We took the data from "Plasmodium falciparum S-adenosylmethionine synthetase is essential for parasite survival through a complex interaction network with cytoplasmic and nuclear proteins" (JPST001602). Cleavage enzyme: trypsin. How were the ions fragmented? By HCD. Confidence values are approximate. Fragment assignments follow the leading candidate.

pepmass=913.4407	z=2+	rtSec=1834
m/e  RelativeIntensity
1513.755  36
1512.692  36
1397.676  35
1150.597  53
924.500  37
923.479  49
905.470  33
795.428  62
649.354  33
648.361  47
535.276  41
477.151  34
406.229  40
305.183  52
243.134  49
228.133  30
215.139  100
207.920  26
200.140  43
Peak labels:
y2-H2O	200.140
a2	215.139
NI internal	228.133
b2	243.134
y3	305.183
y4	406.229
y5	535.276
y6	648.361
y7	795.428
y8-H2O	905.470
y8	923.479
y10	1150.597
y12	1397.676
y13	1512.692
Candidates:
- ELADSC(+57.02)NIQFLETSAK: 0.99
Modifications: carbamidomethylation on C6
Chemical formula: C77H124N20O29S
Calculated mass: 1824.8564 Da
Precursor error: +5.7 ppm
Explained intensity: 80%
Bonds covered: 10 of 15
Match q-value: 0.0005
Neutral mass: 1824.867 Da
Residues the ladder does not order: E1-L2, S5-C6, N7-I8, S14-K16